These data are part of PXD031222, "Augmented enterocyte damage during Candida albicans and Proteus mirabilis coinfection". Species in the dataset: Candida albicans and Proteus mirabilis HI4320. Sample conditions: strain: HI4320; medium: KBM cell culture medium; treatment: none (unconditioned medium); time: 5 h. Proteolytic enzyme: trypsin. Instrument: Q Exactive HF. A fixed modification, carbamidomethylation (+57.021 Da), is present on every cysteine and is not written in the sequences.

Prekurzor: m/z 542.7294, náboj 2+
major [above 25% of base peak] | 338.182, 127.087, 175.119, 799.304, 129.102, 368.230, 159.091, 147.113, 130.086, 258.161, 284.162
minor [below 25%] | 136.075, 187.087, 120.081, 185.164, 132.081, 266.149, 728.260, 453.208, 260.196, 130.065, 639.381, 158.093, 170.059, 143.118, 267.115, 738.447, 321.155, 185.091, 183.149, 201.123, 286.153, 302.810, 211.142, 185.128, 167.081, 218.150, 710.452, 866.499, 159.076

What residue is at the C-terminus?
It is arginine (R).

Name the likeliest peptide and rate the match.
VWACDDYR [99%]

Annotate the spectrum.
175.119  y1
338.182  y2
453.208  y3
728.260  y5
799.304  y6
286.153  b2
158.093  y1-NH3
321.155  y2-NH3
258.161  a2
136.075  imm. Y
159.091  imm. W

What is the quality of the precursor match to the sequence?
The mass error is -0.1 ppm, as the calculated m/z is 542.7295.

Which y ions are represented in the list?
y1, y2, y3, y5 and y6.

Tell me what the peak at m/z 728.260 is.
The ion y5 accounts for m/z 728.260: the last 5 residues (CDDYR), charge 1+.

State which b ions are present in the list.
b2.